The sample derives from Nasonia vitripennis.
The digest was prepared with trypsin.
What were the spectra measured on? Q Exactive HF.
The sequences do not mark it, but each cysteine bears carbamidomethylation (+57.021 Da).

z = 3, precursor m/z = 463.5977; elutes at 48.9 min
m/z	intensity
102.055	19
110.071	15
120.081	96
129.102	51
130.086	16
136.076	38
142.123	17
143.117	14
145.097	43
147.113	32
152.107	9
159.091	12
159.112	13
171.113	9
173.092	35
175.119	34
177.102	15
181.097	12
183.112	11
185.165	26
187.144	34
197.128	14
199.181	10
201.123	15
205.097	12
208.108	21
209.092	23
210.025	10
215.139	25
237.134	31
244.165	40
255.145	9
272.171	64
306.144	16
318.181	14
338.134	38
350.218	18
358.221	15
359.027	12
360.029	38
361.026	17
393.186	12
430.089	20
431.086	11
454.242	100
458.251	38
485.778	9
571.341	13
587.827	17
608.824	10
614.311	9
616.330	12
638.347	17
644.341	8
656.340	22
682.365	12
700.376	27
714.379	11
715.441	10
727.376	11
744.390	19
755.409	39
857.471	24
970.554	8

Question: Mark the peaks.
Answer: 147.113 (y1 +K), 244.165 (y2 +P), 616.330 (y5 +DKE), 744.390 (y6 +Q), 857.471 (y7 +L), 970.554 (y8 +L), 485.778 (y8^2), 587.827 (y10^2 +GF), 638.347 (y11^2 +T), 215.139 (b2 +LT), 129.102 (y1-H2O), 130.086 (y1-NH3), 197.128 (b2-H2O), 187.144 (a2), 306.144 (internal TGF), 318.181 (internal GFL), 102.055 (imm(E)), 120.081 (imm(F))

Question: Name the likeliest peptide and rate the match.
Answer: {"LTGFLLQDKEPK": "99%"}

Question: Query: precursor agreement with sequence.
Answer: The calculated m/z equals 463.5976; accordingly, the error equals +0.1 ppm.

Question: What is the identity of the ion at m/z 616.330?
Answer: The signal at m/z 616.330 is annotated y5: the last 5 residues (DKEPK), charge 1+.

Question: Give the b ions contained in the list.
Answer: b2.

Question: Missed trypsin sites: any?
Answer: Cleavage did not occur after K9; the total is 1.